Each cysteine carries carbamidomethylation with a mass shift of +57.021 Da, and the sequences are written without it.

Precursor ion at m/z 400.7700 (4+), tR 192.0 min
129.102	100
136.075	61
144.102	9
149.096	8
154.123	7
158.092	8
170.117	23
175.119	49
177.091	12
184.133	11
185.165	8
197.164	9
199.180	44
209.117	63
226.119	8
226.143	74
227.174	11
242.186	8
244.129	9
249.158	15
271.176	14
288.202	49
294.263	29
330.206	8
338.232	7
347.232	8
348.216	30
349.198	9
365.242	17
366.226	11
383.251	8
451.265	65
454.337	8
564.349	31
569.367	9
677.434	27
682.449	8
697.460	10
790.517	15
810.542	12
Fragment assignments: y(1) (175.119) | y(2) (288.202) | y(3) (451.265) | y(4) (564.349) | y(5) (677.434) | y(6) (790.517) | b(2) (227.174) | b(4) (454.337) | b(6) (682.449) | b(7) (810.542) | y(1)-NH3 (158.092) | y(2)-NH3 (271.176) | a(2) (199.180) | int IK (242.186) | int DK (244.129) | immonium Y (136.075)
Matches:
1. LIKVLDKLLLYLR [0.99]
Monoisotopic mass: 1599.0487 Da | Mass error: +1.3 ppm | Matched intensity: 46% | Protein match: Serrate RNA effector molecule homolog (SRRT, Q9BXP5) | Species: Homo sapiens | Measured neutral mass: 1599.051 Da

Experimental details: The specimen is from Homo sapiens. Sample conditions: material: peripheral blood mononuclear cells; treatment: untreated control; extract: nuclear proteins; method: Q Exactive LC-MS/MS. Protease for the digest: trypsin. Peptides were fragmented with HCD.